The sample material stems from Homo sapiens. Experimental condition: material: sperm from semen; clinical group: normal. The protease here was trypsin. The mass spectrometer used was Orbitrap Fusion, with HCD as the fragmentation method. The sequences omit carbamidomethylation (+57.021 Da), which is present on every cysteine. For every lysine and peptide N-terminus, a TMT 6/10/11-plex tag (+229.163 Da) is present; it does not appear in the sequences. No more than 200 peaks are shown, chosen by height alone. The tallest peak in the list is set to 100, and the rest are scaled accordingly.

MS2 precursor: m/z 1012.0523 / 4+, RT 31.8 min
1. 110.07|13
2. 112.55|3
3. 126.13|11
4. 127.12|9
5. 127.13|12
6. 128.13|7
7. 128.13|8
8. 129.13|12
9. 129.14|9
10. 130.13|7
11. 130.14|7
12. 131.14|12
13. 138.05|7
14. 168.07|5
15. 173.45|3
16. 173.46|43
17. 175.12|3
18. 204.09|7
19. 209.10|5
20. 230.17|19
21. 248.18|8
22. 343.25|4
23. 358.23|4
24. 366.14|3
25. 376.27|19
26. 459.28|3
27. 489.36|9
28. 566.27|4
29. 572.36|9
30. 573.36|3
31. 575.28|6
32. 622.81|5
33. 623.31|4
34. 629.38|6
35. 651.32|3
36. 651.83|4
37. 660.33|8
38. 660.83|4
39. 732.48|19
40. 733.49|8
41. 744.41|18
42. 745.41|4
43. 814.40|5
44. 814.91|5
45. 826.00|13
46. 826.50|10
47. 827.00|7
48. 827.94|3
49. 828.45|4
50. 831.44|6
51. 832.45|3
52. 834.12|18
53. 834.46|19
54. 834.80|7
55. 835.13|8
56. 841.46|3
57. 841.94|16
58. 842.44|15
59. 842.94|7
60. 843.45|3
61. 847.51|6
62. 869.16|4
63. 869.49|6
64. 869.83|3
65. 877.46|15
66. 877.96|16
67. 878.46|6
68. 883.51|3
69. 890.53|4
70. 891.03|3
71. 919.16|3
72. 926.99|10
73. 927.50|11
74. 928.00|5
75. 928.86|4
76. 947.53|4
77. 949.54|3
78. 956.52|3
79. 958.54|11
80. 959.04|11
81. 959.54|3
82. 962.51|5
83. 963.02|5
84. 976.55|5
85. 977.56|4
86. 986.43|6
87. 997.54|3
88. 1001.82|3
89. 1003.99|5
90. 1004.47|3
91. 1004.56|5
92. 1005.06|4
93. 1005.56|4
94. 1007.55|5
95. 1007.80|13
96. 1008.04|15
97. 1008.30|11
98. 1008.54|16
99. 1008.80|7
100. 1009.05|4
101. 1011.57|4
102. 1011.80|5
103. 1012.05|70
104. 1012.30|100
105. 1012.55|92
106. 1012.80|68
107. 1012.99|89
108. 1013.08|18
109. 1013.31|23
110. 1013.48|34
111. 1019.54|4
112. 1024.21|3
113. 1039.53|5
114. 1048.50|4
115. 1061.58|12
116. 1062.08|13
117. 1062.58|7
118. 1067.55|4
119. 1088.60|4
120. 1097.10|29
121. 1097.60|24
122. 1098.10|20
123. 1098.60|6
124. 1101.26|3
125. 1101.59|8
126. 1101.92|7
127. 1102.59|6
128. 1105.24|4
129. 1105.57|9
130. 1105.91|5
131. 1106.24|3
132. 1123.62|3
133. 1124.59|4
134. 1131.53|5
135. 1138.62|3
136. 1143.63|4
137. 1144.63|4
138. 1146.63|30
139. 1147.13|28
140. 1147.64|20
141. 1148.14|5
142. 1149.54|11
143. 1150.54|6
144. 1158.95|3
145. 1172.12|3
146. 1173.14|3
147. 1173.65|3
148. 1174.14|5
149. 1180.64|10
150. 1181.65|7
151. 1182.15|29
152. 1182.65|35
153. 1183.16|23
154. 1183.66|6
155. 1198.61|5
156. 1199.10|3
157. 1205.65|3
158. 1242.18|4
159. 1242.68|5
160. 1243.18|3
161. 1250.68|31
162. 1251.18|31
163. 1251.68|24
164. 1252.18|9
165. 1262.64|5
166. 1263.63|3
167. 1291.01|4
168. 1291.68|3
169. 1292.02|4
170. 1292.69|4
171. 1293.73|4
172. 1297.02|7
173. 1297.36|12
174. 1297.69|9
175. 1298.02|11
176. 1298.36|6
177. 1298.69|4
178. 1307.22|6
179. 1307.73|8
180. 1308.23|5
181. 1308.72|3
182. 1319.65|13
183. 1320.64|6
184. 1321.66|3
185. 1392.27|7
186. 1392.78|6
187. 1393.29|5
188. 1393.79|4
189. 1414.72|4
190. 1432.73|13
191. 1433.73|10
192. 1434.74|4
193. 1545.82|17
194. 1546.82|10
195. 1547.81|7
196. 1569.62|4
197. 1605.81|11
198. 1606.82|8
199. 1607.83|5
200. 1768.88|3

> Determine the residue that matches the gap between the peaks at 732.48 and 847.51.
The gap comes to 115.03. The residue that fits is aspartate (D), residue mass 115.03.

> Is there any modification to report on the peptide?
Yes, it carries deamidation on N5.

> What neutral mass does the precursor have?
4044.180 Da = 4 × (m/z − 1.00728).

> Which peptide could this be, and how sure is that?
QTIGN(+0.98)SCGTIGLIHAVANNQDKLGFEDGSVLK
How sure: 90%

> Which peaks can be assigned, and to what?
- 110.07: H immonium
- 126.13: reporter ion
- 127.12: reporter ion
- 127.13: reporter ion
- 128.13: reporter ion
- 128.13: reporter ion
- 129.13: reporter ion
- 129.14: reporter ion
- 130.13: reporter ion
- 130.14: reporter ion
- 131.14: reporter ion
- 209.10: internal HA
- 230.17: intact tag
- 358.23: b1
- 376.27: y1
- 459.28: b2
- 489.36: y2
- 572.36: b3
- 573.36: b3 iso1
- 629.38: b4
- 732.48: y5
- 733.49: y5 iso1
- 744.41: b5
- 745.41: b5 iso1
- 814.40: b6-NH3
- 826.00: y11++
- 826.50: y11++ iso1
- 827.00: y11++ iso2
- 831.44: b6
- 834.12: y19+++
- 834.46: y19+++ iso1
- 834.80: y19+++ iso2
- 835.13: y19+++ iso3
- 841.94: b14++
- 842.44: b14++ iso1
- 842.94: b14++ iso2
- 847.51: y6
- 877.46: b15++
- 877.96: b15++ iso1
- 878.46: b15++ iso2
- 883.51: y12++
- 926.99: b16++
- 927.50: b16++ iso1
- 928.00: b16++ iso2
- 947.53: y13++
- 958.54: y7-H2O
- 959.54: y7-H2O iso1
- 962.51: b17++
- 963.02: b17++ iso1
- 976.55: y7
- 977.56: y7 iso1
- 1004.56: y14++
- 1005.06: y14++ iso1
- 1005.56: y14++ iso2
- 1007.55: precursor-H2O++++
- 1007.80: precursor-NH3++++
- 1008.04: precursor-NH3++++ iso1
- 1008.30: precursor-NH3++++ iso2
- 1008.54: precursor-NH3++++ iso3
- 1012.05: precursor++++
- 1012.30: precursor++++ iso1
- 1012.55: precursor++++ iso2
- 1012.80: precursor++++ iso3
- 1019.54: b18++
- 1048.50: b8
- 1061.58: y15++
- 1062.08: y15++ iso1
- 1062.58: y15++ iso2
- 1067.55: b19-H2O++
- 1088.60: y16-NH3++
- 1097.10: y16++
- 1097.60: y16++ iso1
- 1098.10: y16++ iso2
- 1098.60: y16++ iso3
- 1101.26: y27+++
- 1101.59: y27+++ iso1
- 1101.92: y27+++ iso2
- 1105.24: b27+++
- 1105.57: b27+++ iso1
- 1105.91: b27+++ iso2
- 1106.24: b27+++ iso3
- 1123.62: y8
- 1131.53: b9-H2O
- 1146.63: y17++
- 1147.13: y17++ iso1
- 1147.64: y17++ iso2
- 1148.14: y17++ iso3
- 1149.54: b9
- 1150.54: b9 iso1
- 1173.14: y18-H2O++
- 1173.65: y18-H2O++ iso1
- 1174.14: y18-H2O++ iso2
- 1180.64: y9
- 1181.65: y9 iso1
- 1182.15: y18++
- 1182.65: y18++ iso1
- 1183.16: y18++ iso2
- 1183.66: y18++ iso3
- 1242.18: y19-NH3++
- 1242.68: y19-NH3++ iso1
- 1243.18: y19-NH3++ iso2
- 1250.68: y19++
- 1251.18: y19++ iso1
- 1251.68: y19++ iso2
- 1252.18: y19++ iso3
- 1262.64: b10
- 1293.73: y10
- 1307.22: y20++
- 1307.73: y20++ iso1
- 1308.23: y20++ iso2
- 1308.72: y20++ iso3
- 1319.65: b11
- 1392.27: y22++
- 1392.78: y22++ iso1
- 1393.29: y22++ iso2
- 1393.79: y22++ iso3
- 1414.72: b12-H2O
- 1432.73: b12
- 1433.73: b12 iso1
- 1434.74: b12 iso2
- 1545.82: b13
- 1546.82: b13 iso1
- 1547.81: b13 iso2

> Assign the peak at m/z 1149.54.
The m/z 1149.54 peak is b9, meaning the first 9 residues (QTIGNSCGT), charge 1+.

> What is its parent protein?
Ubiquitin carboxyl-terminal hydrolase isozyme L1 (UCHL1, P09936), residues 84 to 115.

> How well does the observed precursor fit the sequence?
Calculated m/z 1012.0462 implies an error of +6.0 ppm.

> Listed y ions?
y1, y2, y5, y6, y7, y8, y9, y10, y11, y12, y13, y14, y15, y16, y17, y18, y19, y20, y22 and y27.